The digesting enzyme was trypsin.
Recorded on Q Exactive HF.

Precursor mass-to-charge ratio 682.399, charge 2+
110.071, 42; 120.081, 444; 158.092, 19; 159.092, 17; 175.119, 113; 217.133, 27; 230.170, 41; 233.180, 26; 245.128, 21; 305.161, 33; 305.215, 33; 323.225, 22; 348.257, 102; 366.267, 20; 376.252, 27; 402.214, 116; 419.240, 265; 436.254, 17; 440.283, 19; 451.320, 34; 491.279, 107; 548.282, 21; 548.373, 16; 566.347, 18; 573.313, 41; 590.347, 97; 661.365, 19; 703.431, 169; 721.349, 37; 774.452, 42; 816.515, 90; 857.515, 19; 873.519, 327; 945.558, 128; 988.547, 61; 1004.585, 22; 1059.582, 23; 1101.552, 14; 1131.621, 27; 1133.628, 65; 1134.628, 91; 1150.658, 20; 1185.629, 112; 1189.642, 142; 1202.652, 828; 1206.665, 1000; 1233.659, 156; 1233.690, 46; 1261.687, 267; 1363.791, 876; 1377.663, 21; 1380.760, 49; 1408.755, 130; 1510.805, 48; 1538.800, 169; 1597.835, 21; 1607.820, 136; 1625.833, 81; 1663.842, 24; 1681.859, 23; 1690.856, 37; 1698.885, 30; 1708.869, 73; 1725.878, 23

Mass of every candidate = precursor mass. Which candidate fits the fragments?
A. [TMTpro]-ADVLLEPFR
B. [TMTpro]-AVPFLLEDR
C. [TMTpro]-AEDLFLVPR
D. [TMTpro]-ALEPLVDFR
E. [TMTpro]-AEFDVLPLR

A = [TMTpro]-ADVLLEPFR.

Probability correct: 99%
Annotated peaks: precursor at 1363.791; imm F at 120.081; y(7) at 873.519; y(3) at 419.240; b(4) at 703.431; b(6) at 945.558; y(3)-NH3 at 402.214; y(1) at 175.119; b(2) at 491.279; a(1) at 348.257; b(3) at 590.347; b(5) at 816.515; y(8) at 988.547; y(6) at 774.452; y(2)-NH3 at 305.161; cleaved tag at 305.215; b(1) at 376.252; y(4) at 548.282; y(5) at 661.365; y(1)-NH3 at 158.092